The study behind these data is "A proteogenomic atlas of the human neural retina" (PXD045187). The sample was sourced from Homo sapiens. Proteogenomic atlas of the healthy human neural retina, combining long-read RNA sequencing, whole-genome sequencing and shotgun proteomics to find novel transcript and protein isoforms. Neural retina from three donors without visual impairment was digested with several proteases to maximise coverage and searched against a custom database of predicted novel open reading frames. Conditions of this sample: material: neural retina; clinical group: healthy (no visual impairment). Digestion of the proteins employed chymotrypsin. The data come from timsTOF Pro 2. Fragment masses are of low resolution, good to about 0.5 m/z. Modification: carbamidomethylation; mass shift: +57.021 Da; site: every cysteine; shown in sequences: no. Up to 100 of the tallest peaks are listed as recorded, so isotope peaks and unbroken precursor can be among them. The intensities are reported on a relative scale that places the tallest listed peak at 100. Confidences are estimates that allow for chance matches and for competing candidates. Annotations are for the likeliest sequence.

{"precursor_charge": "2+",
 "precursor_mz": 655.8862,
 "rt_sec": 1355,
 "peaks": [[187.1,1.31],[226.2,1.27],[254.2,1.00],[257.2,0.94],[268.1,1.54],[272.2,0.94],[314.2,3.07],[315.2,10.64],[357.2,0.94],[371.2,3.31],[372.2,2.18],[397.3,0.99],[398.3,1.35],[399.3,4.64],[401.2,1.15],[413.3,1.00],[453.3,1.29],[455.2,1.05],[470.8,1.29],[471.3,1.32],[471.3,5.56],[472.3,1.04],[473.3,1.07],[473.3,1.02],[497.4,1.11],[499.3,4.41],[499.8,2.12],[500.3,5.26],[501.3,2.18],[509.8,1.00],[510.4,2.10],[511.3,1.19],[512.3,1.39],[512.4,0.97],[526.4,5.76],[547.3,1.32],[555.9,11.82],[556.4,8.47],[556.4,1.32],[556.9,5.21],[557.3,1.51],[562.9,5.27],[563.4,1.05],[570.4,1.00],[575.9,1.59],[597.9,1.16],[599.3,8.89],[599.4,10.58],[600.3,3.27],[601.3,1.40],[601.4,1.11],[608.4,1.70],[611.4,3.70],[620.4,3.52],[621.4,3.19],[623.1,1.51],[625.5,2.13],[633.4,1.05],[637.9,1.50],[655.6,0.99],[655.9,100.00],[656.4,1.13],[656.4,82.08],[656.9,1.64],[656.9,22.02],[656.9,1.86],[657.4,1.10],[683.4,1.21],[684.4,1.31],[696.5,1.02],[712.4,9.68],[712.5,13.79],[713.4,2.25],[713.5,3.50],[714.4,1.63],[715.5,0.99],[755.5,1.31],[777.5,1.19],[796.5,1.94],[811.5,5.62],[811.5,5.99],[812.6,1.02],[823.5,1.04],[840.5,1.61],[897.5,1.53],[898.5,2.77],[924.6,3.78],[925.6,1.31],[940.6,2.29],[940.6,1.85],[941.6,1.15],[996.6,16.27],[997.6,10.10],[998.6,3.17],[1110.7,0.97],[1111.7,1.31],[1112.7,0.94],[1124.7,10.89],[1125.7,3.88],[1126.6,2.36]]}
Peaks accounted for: 996.6 (b_10); 712.5 (y_7); 555.9 (y_11^2+); 1124.7 (b_11); 315.2 (y_3); 599.4 (y_6); 997.6 (y_10); 811.5 (y_8); 471.3 (y_5); 562.9 (b_11^2+); 500.3 (b_5); 1125.7 (b_11 M+1); 620.4 (y_12^2+); 371.2 (b_4); 600.3 (y_6 M+1); 998.6 (y_10 M+1); 314.2 (b_3); 940.6 (y_9); 713.4 (y_7 M+1); 501.3 (b_5 M+1); 840.5 (b_8); 897.5 (b_9); 187.1 (y_2); 684.4 (a_7); 453.3 (y_5-18); 470.8 (y_9^2+); 472.3 (y_5 M+1); 823.5 (b_8-17); 812.6 (y_8 M+1); 397.3 (y_4-17); 1110.7 (y_11)
Peptide call: AELGEVIKGVKPA (confident)
Mods: none | Molecular formula: C59H103N15O18 | Calculated monoisotopic mass: 1309.7606 Da | Error: -2.1 ppm | Intensity explained: 30% | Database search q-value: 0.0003 | Source protein: Ketimine reductase mu-crystallin (CRYM, Q14894) | Position in protein: 270-282 | Species: Homo sapiens | Cleavage: one end was not made by the enzyme